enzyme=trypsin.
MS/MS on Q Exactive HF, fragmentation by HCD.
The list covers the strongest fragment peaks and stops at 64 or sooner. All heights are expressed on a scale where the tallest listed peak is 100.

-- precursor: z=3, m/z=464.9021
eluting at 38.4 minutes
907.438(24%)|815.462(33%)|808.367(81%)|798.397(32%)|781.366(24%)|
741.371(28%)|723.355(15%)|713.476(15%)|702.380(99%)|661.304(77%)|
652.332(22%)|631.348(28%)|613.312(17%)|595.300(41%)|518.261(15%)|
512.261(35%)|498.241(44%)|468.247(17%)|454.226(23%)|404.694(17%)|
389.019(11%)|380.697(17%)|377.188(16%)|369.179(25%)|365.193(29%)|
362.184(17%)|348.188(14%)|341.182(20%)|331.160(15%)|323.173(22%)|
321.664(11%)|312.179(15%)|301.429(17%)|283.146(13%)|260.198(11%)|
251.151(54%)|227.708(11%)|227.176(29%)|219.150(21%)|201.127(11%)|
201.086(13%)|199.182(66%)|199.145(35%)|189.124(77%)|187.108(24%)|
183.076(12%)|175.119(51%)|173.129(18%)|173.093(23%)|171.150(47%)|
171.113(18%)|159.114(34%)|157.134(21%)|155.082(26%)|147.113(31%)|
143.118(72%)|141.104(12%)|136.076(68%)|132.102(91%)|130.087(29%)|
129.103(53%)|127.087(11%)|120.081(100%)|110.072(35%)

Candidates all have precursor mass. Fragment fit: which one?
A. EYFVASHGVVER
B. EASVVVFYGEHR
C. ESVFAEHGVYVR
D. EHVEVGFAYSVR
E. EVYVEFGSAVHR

The answer is B. Matched ions (b and y): 1 for A, 10 for B, 1 for C, 1 for D and 2 for E.

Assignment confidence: near certain, 99%
Labelled peaks: 110.07 = immonium H, 120.08 = immonium F, 136.08 = immonium Y, 173.09 = a2, 175.12 = y1, 183.08 = b2-H2O, 201.09 = b2, 312.18 = y2, 331.16 = y5²⁺, 369.18 = b4-H2O, 404.69 = y6²⁺, 454.23 = y7²⁺, 468.25 = b5-H2O, 498.24 = y4, 661.30 = y5, 808.37 = y6, 907.44 = y7